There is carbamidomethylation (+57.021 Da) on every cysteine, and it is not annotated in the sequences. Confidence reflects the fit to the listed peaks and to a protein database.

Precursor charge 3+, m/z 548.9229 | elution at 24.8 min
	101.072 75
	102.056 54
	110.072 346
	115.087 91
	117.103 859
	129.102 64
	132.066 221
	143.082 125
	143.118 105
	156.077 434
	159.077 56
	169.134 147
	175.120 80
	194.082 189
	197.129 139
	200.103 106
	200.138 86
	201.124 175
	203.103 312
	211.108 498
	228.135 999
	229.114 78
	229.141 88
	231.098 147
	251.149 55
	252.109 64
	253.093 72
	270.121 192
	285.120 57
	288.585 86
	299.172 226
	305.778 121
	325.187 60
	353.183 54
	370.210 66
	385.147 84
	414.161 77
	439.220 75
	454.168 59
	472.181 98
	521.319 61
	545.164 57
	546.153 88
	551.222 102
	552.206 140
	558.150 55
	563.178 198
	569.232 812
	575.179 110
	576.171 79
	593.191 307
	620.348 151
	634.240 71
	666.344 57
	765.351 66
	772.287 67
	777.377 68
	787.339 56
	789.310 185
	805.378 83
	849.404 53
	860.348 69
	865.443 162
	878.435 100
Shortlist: unassigned

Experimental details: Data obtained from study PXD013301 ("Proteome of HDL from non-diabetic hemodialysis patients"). The sample under study is from Homo sapiens. The study characterises the protein composition of HDL particles isolated from plasma of non-diabetic hemodialysis patients and compares it with HDL from healthy potential kidney donors. Label-free quantification identifies HDL proteins that are more or less abundant in hemodialysis patients. The sample: material: HDL from plasma; clinical group: hemodialysis, non-diabetic. Protease used: trypsin. MS instrument: Q Exactive.